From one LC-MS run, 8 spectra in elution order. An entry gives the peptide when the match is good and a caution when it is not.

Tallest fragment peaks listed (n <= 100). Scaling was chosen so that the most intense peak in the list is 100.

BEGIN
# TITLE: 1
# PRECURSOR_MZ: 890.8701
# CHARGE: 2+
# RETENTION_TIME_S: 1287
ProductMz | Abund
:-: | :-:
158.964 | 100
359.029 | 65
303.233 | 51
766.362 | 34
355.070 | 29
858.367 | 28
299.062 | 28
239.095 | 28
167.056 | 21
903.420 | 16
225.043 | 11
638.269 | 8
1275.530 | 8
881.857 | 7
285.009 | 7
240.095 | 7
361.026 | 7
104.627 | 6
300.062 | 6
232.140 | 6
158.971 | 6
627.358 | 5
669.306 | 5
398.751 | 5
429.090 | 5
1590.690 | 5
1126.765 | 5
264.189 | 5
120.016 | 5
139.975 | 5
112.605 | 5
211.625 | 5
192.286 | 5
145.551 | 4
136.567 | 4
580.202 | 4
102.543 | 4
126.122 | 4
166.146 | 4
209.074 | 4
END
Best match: GSVM(ox)NPC(cam)DHPHGGGEGR picked at isotope +1
P(correct): 0.90
What each peak is: 766.36 [y8]; 858.37 [prec-CH4SO++]; 903.42 [y9]; 638.27 [y12++]; 1275.53 [y12]; 881.86 [prec-NH3++]; 232.14 [y2]; 669.31 [y7]

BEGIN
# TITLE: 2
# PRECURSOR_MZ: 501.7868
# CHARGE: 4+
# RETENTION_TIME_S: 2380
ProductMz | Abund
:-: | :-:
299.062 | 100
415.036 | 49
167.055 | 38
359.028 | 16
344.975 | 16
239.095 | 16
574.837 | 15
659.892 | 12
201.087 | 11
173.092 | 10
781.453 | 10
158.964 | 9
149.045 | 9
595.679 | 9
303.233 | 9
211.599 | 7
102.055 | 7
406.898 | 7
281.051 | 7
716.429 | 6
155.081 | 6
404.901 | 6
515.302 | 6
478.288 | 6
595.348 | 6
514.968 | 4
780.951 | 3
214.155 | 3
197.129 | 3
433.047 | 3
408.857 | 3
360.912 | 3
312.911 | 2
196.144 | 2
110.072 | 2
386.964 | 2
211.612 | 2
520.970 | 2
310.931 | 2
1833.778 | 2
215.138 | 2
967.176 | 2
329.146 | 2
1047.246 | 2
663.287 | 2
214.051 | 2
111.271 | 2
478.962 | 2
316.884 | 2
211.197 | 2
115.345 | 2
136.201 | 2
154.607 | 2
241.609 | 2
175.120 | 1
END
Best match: AEQIELGIHTARPGVVVGR picked at isotope +2
P(correct): 0.90
What each peak is: 574.84 [y11++]; 659.89 [y13++]; 201.09 [b2]; 173.09 [a2]; 781.45 [y15++ isotope]; 102.06 [imm. E]; 716.43 [y14++]; 780.95 [y15++]; 110.07 [imm. H]; 520.97 [y15+++]; 329.15 [b3]; 175.12 [y1]

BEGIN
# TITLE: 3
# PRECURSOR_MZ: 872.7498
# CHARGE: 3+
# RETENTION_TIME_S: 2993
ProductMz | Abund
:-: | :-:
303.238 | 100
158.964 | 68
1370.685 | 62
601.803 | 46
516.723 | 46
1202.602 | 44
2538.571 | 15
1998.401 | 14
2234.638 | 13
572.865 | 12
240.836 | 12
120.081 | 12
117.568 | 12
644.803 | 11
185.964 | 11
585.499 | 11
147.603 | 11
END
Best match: QQDNIDNFGAAAPAPVEENATLSSR picked at isotope +1
P(correct): 0.60
What each peak is: 1370.69 [y13]; 601.80 [y11++]; 1202.60 [y11]; 120.08 [imm. F]

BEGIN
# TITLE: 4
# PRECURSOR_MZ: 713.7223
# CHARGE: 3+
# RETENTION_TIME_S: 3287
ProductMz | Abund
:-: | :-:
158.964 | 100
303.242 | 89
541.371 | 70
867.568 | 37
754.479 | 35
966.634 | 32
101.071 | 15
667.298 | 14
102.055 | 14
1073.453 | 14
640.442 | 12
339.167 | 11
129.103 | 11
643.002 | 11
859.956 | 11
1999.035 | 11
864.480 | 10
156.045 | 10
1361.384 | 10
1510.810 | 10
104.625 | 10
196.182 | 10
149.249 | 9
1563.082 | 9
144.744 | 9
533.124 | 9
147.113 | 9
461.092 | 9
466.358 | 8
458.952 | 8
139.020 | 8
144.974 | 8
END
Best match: ESKNPEMQEVVINVPLAIK picked at isotope +1
P(correct): 0.90
What each peak is: 541.37 [y5]; 867.57 [y8]; 754.48 [y7]; 966.63 [y9]; 101.07 [imm. Q]; 667.30 [b6-H2O]; 102.06 [a1]; 1073.45 [b9]; 640.44 [y6]; 129.10 [y1-H2O]; 147.11 [y1]

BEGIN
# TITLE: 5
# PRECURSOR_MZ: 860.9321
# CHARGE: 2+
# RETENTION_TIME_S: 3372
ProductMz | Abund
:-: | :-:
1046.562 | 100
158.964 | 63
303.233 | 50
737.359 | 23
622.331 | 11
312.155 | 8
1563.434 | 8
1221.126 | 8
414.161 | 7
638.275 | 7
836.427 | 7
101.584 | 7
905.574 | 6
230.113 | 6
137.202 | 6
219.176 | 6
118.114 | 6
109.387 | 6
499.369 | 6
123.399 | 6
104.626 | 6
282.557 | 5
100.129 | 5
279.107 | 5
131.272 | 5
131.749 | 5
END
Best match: ELSDTQPLVDLYNGR picked at isotope +1
P(correct): 0.90
What each peak is: 1046.56 [y9]; 737.36 [y6]; 622.33 [y5]; 312.16 [b3-H2O]; 836.43 [y7]

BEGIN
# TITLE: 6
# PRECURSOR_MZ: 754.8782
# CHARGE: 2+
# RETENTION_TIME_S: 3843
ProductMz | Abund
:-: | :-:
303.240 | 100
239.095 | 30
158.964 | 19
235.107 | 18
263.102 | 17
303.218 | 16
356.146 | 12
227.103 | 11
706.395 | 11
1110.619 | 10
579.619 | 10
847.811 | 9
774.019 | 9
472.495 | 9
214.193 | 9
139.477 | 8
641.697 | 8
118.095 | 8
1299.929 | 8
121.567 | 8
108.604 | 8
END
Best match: DFAPEEISAM(ox)ILR picked at isotope +1
P(correct): 0.60
What each peak is: 235.11 [a2]; 263.10 [b2]; 706.40 [y6]; 1110.62 [y10-CH4SO]

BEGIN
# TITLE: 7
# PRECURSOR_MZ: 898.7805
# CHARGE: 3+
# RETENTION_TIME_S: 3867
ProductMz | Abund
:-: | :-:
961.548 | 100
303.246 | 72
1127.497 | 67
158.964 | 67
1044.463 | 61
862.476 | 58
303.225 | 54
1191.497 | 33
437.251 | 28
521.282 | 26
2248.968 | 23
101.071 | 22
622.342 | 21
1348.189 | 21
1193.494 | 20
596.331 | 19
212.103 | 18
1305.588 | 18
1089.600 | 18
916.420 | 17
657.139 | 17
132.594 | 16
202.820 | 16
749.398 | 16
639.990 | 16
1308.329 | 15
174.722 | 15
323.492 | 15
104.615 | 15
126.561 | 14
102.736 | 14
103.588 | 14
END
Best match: NGVHIIDLVQTAQLM(ox)EDAYEYVR picked at isotope +1
P(correct): 0.90
What each peak is: 961.55 [b9]; 1127.50 [y9-CH4SO]; 1044.46 [y8]; 862.48 [b8]; 1191.50 [y9]; 437.25 [y3]; 521.28 [b5]; 101.07 [imm. Q]; 622.34 [b12-H2O++]; 1089.60 [b10]; 916.42 [y15++]; 749.40 [b7]

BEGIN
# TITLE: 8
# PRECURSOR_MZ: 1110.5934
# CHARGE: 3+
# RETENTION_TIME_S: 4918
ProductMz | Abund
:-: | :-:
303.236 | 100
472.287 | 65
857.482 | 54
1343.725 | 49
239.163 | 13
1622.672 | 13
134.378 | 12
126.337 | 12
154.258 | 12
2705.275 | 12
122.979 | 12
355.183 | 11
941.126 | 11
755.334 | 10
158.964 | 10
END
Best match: YILAPAGLQVGMTVIAGEEAPFEIGNTLPLSR picked at isotope +2
P(correct): 0.60
What each peak is: 472.29 [y4]; 857.48 [y8]; 1343.73 [y12]

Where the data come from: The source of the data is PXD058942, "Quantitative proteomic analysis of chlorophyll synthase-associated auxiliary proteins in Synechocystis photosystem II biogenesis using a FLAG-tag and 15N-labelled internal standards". The material is from Synechocystis sp. PCC 6803. The study examines how chlorophyll synthase (ChlG) associates with Ycf39 and the high-light-inducible proteins HliC and HliD during photosystem II biogenesis in Synechocystis. FLAG-tagged ChlG complexes were pulled down from thylakoid membranes and quantified by mass spectrometry against 15N-labelled artificial protein standards. The deposited runs are two replicate pulldowns from the HliC knock-out strain after a shift to high light. Conditions of this sample: strain: FLAG-ChlG/ΔchlG/ΔhliC; genotype: FLAG-tagged ChlG, chlG deletion, hliC knockout; material: thylakoid membranes; treatment: high light (300 µmol photons m-2 s-1); time: 2 h high light; medium: BG11; extract: anti-FLAG pulldown of FLAG-ChlG complexes. Digest: trypsin. The instrument used was Q Exactive HF.